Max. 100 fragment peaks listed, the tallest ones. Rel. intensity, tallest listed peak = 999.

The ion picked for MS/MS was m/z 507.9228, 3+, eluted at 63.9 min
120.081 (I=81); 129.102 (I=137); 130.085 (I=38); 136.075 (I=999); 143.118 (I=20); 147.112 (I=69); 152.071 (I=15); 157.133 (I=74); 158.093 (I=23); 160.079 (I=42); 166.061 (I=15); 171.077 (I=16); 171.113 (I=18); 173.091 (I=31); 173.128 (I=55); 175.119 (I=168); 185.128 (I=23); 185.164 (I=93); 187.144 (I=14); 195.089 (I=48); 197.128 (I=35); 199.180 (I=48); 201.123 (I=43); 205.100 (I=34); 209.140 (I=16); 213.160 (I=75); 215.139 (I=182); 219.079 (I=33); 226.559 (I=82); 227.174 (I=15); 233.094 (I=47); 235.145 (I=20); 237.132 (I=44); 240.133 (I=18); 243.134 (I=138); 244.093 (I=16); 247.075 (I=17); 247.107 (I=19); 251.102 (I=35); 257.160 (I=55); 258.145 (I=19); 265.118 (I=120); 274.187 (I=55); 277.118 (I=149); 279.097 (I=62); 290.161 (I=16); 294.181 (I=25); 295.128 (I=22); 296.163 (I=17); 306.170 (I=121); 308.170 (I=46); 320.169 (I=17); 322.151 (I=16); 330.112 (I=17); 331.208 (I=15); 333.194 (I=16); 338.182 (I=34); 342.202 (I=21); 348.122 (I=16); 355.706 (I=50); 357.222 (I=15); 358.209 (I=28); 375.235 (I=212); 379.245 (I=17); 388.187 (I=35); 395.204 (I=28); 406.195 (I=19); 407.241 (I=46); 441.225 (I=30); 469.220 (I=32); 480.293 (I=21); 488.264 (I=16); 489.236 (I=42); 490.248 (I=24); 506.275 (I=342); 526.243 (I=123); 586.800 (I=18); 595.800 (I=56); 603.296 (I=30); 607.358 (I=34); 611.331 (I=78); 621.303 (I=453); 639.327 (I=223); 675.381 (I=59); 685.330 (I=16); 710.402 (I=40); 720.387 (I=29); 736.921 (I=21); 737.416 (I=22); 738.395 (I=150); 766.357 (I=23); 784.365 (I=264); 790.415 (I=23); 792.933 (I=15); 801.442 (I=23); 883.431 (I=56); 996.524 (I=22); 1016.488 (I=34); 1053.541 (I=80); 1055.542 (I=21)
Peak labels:
| m/z | ion |
|---|---|
| 136.08 | Y immonium |
| 143.12 | internal-GL-28 |
| 158.09 | y1-17 |
| 171.11 | internal-GL |
| 173.13 | internal-TV-28 |
| 175.12 | y1 |
| 185.16 | internal-LV-28 |
| 195.09 | internal-HG |
| 201.12 | internal-TV |
| 205.10 | a2 |
| 209.14 | internal-VH-28 |
| 213.16 | internal-LV |
| 219.08 | internal-DM-28 |
| 233.09 | b2 |
| 237.13 | internal-VH |
| 247.08 | internal-DM |
| 251.10 | internal-YD-28 |
| 257.16 | y2-17 |
| 274.19 | y2 |
| 279.10 | internal-YD |
| 308.17 | internal-HGL |
| 320.17 | b6^2+ |
| 330.11 | internal-DMT-18 |
| 338.18 | internal-TVH |
| 348.12 | internal-DMT |
| 357.22 | y3-18 |
| 358.21 | y3-17 |
| 375.24 | y3 |
| 395.20 | internal-TVHG |
| 407.24 | internal-VHGL |
| 441.23 | a4 |
| 469.22 | b4 |
| 488.26 | y4-18 |
| 490.25 | y8-17^2+ |
| 506.28 | y4 |
| 526.24 | b5 |
| 586.80 | y10-18^2+ |
| 595.80 | y10^2+ |
| 603.30 | y5-18 |
| 611.33 | a6 |
| 621.30 | y5 |
| 639.33 | b6 |
| 710.40 | a7 |
| 720.39 | b7-18 |
| 738.40 | b7 |
| 766.36 | y6-18 |
| 784.37 | y6 |
| 883.43 | y7 |
| 996.52 | y8 |
| 1016.49 | b9 |
| 1053.54 | y9 |
What it could be:
  MTVHGLVYDMTVR | 99%
Mods: none | Molecular formula: C66H108N18O19S2 | Theoretical neutral mass: 1520.7480 Da | Precursor mass error: -0.9 ppm | Protein: DNA mismatch repair protein MutL (Ferpe_1971, H9UES6) | Measured neutral mass: 1520.747 Da | Residues whose order the peaks leave open: M1-T2

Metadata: Sample origin: Fervidobacterium pennivorans DSM 9078. Sample conditions: strain: DSM 9078; genome: CP003260. The digesting enzyme was trypsin. Mass spectrometer used: Orbitrap Exploris 480.